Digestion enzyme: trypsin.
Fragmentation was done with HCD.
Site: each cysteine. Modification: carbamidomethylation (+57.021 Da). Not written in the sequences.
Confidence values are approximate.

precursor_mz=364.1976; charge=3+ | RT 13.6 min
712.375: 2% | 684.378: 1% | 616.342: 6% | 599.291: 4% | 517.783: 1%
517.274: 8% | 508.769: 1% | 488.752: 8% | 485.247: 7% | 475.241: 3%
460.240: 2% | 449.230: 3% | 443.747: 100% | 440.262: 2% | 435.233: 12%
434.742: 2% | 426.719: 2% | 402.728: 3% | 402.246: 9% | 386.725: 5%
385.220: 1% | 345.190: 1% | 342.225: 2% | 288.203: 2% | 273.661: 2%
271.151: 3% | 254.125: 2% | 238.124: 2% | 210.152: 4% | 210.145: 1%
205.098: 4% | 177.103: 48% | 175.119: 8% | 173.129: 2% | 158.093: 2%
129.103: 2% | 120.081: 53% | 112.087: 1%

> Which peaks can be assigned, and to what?
175.119 y1 +R
288.203 y2 +L
402.246 y3 +N
517.274 y4 +D
616.342 y5 +V
386.725 y6^2+ +R
443.747 y7^2+ +N
345.190 y8^3+ +F
205.098 b2 +GF
475.241 b4 +NR
238.124 b4^2+
158.093 y1-17
385.220 y3-17
434.742 y7-18^2+
435.233 y7-17^2+
508.769 y8-17^2+
177.103 a2
271.151 internal-NR
485.247 internal-NRVD
112.087 R-17 immonium
120.081 F immonium

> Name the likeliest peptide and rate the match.
GFNRVDNLR 0.99